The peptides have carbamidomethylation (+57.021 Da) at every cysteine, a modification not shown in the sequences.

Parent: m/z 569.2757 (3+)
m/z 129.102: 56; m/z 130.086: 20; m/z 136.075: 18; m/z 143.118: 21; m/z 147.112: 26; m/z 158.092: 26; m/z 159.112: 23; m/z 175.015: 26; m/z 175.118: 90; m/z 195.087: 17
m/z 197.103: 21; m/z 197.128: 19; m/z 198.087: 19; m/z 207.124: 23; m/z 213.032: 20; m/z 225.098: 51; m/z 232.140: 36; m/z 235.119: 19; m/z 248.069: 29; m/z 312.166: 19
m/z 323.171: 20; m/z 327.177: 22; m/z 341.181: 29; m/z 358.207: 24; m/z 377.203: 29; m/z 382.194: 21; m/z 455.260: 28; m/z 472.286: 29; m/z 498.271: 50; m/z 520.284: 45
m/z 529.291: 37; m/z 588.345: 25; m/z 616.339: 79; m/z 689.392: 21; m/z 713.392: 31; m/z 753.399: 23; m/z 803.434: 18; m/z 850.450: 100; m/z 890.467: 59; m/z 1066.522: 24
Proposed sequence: HSVSTQSEPHGSPISR - strong, 90%
Molecular formula: C70H112N24O26; Monoisotopic mass: 1704.8180 Da; Matched intensity: 45%; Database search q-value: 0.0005; From protein: Valine--tRNA ligase, mitochondrial (VARS2, Q5ST30); Neutral mass: 1704.805 Da
Annotated peaks: 158.092 [y1-NH3], 175.118 [y1], 195.087 [internal HG], 197.103 [a2], 207.124 [internal PH-CO], 225.098 [b2], 235.119 [internal PH], 358.207 [y3-NH3], 377.203 [y7^2], 455.260 [y4-NH3], 472.286 [y4], 616.339 [y6], 753.399 [y7], 850.450 [y8], 1066.522 [y10]

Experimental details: The sample material stems from Homo sapiens. The sample: strain: OCI-AML5; material: cells. Peptides were generated by digestion with trypsin. The fragmentation method was HCD, and the measurements were made on Q Exactive HF.